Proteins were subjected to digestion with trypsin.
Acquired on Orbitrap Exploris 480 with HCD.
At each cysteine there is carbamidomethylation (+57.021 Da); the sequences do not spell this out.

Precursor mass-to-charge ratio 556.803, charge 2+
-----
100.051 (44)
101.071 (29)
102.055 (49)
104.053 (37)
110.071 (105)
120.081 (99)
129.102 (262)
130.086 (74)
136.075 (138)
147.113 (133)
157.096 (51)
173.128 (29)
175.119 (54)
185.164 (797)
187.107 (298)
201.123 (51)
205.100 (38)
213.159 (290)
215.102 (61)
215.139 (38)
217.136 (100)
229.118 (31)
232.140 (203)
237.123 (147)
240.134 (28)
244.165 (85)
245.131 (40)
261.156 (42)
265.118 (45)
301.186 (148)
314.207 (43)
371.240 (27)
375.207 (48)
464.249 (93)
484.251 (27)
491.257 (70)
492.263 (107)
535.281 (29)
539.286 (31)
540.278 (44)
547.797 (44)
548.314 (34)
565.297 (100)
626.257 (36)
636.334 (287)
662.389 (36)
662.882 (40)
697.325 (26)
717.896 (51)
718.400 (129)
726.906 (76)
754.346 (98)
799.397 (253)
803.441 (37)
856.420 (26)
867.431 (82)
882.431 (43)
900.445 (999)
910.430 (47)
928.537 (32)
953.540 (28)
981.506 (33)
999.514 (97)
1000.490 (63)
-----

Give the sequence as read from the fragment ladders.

Precursor m/z 556.803 at 2+ works out to 1111.591 Da neutral mass.

y ladder as read from the C-terminus, with water plus a proton (19.018) as the base:
y1 147.113: +128.095 = K
y2 244.165: +97.052 = P
y3 301.186: +57.021 = G
y4 464.249: +163.063 = Y
y5 565.297: +101.048 = T
y6 636.334: +71.037 = A
y7 799.397: +163.063 = Y
y8 900.445: +101.048 = T
y9 999.514: +99.069 = V
Difference between MH+ and the last y ion: 113.08 = L/I

b ions, from the N-terminus, starting at a proton (1.007):
b2 213.159: +212.152 = a gap that fits L/I + V (order open)
b3 314.207: +101.048 = T

The matched peptide reads LVTYATYGPK and has a calculated mass of 1111.591 Da. The masses do not tell L from I, so that choice is not read from the ladders.

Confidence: 99%
Explained peaks: y(1)-H2O (129.102); y(1)-NH3 (130.086); imm. Y (136.075); y(1) (147.113); internal VT-CO (173.128); a(2) (185.164); internal VT (201.123); b(2) (213.159); internal TY-CO (237.123); y(2) (244.165); internal TY (265.118); y(3) (301.186); b(3) (314.207); y(4) (464.249); y(9)-H2O^2 (491.257); prec-H2O^2 (547.797); y(5) (565.297); y(6) (636.334); y(7) (799.397); y(8)-H2O (882.431); y(8) (900.445); y(9)-H2O (981.506); y(9) (999.514)